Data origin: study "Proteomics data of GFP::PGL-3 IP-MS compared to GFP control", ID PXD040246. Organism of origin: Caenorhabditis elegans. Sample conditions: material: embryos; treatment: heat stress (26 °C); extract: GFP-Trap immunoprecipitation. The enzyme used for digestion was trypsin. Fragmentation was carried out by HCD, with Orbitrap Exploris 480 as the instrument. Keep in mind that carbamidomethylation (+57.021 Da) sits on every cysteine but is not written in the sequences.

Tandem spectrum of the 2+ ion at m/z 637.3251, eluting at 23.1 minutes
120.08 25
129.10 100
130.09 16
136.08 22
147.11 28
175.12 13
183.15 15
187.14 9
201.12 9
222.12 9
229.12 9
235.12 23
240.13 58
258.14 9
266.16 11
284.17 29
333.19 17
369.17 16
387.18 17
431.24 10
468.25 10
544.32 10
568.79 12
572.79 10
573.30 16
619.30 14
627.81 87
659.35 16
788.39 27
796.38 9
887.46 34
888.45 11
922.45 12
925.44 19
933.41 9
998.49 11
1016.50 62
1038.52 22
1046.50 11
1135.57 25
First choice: EKEVEDIFHK
Estimated probability: 99%
Mods: none
Chemical formula: C57H88N14O19
Theoretical neutral mass: 1272.6350 Da
Cleavages seen: 8 of 9
From protein: Probable splicing factor, arginine/serine-rich 3 (rsp-3, Q9NEW6)
Protein positions: 22-31
Species: Caenorhabditis elegans
Annotation:
* 129.10 = y_1-H2O
* 1016.50 = y_8
* 240.13 = b_2-H2O
* 887.46 = y_7
* 284.17 = y_2
* 147.11 = y_1
* 788.39 = y_6
* 120.08 = imm F
* 387.18 = b_3
* 659.35 = y_5
* 369.17 = b_3-H2O
* 130.09 = y_1-NH3
* 998.49 = y_8-H2O
* 544.32 = y_4
* 468.25 = b_4-H2O
* 431.24 = y_3
* 258.14 = b_2
* 229.12 = internal EV
* 201.12 = internal EV-CO